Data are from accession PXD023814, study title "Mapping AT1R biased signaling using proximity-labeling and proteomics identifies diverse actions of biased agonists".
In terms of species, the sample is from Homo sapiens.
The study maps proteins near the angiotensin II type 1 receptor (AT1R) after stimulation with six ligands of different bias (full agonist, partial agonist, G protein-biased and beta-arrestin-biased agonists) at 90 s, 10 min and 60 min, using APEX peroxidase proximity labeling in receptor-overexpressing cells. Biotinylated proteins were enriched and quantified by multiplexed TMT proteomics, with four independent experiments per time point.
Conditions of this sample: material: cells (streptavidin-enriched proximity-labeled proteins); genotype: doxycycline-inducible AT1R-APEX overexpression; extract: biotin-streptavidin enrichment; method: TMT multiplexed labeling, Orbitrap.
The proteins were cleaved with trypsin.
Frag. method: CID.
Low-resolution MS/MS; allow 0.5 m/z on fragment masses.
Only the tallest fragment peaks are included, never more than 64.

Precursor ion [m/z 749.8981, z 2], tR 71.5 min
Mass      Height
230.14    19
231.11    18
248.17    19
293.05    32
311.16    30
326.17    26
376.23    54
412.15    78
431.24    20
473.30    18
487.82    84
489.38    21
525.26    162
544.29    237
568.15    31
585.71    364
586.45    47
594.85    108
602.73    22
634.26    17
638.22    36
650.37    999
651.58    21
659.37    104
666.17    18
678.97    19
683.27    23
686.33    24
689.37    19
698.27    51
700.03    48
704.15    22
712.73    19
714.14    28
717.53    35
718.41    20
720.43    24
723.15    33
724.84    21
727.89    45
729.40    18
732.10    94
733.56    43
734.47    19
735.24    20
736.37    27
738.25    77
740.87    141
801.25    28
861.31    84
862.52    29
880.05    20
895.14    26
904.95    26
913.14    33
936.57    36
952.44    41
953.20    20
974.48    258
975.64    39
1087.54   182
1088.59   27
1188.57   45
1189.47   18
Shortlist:
* [TMT6plex]-EEPIYIITEY (99%)
Molecular formula: C68[13C]4H108N11[15N]O22; Calculated monoisotopic mass: 1497.7806 Da; Error: +0.7 ppm; Explained intensity: 28%; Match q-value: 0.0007; Protein match: Tyrosine-protein kinase Lyn (LYN, P07948); Protein's organism: Homo sapiens
What each peak is: 311.16 -> y2 +EY | 412.15 -> y3 +T | 525.26 -> y4 +I | 638.22 -> y5 +I | 801.25 -> y6 +Y | 698.27 -> b4 | 861.31 -> b5 +Y | 974.48 -> b6 +I | 1087.54 -> b7 +I | 1188.57 -> b8 +T | 293.05 -> y2-H2O | 740.87 -> parent-H2O++ | 975.64 -> b6 M+1 | 1088.59 -> b7 M+1 | 1189.47 -> b8 M+1